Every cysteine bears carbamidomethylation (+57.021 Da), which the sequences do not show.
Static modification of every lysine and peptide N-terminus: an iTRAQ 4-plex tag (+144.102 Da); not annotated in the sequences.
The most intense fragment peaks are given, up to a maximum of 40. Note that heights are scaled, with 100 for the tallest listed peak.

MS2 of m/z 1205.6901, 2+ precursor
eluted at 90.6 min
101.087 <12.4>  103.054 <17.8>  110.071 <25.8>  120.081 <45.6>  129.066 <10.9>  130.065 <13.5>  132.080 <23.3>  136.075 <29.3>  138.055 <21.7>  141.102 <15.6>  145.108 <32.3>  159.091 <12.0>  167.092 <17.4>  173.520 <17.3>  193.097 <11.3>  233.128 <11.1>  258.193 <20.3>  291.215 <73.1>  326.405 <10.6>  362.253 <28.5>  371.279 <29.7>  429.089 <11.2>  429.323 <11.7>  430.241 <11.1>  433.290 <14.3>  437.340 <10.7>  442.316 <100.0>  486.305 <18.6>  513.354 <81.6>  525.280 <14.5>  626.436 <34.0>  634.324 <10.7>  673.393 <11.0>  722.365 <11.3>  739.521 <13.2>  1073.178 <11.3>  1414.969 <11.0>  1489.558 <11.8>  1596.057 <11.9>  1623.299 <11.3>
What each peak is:
whole tag: 145.108
b1: 258.193
y1: 291.215
y2: 362.253
b2: 371.279
y3: 433.290
b3: 442.316
b4: 513.354
b5: 626.436
b6: 739.521
Ranking:
- LLAALLEDEGGSGRPLLQAAK (confidence 90%)
PTMs: only the fixed ones
Elemental formula: C101[13C]6H184N28[15N]2O32
Mass error: -7.4 ppm
Cleavages seen: 9 of 20
Protein match: Talin-1 (TLN1, Q9Y490)
Residues: 593-613

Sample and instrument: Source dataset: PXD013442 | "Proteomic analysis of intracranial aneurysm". organism=Homo sapiens. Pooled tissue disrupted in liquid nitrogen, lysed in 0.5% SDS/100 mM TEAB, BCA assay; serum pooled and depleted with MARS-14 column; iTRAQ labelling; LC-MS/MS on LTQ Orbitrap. Conditions of this sample: material: brain vessel tissue; groups in itraq mix: control and three intracranial aneurysm subgroups (pooled). The proteins had been digested by trypsin. For these measurements the instrument was LTQ Orbitrap and fragmentation was done by HCD.